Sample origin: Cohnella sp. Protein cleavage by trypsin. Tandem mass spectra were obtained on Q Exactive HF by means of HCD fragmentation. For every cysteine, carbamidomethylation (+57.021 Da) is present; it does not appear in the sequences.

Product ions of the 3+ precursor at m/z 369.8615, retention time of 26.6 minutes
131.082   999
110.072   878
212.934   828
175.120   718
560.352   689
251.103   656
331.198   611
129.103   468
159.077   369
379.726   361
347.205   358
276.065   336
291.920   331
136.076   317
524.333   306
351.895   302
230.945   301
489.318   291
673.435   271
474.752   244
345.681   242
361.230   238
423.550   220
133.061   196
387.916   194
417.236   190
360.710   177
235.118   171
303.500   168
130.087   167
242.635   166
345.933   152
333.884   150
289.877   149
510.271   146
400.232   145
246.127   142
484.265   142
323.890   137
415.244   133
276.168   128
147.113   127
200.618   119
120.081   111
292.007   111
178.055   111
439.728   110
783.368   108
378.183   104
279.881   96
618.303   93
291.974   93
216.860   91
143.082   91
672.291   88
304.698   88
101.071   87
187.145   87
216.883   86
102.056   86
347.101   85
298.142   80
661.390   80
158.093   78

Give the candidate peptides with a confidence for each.
DYAPHHIVR
Assignment confidence: 0.99
Could also be: nothing close

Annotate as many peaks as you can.
y1 +R 175.12, y4 +HIV 524.33, y5 +H 661.39, y5(2+) 331.20, y6(2+) +P 379.73, y7(2+) +A 415.24, y1-17 158.09, a2 251.10, immonium H 110.07, immonium Y 136.08

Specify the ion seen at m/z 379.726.
The ion at m/z 379.726 is y6(2+), corresponding to the last 6 residues (PHHIVR), charge 2+.

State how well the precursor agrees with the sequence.
m/z calculated: 369.8613. Resulting error: +0.5 ppm.

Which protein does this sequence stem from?
Arginine--tRNA ligase (argS, A0ABT6TPU2, Cohnella hashimotonis), residues 494 to 502.

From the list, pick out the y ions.
y1, y4, y5, y6 and y7.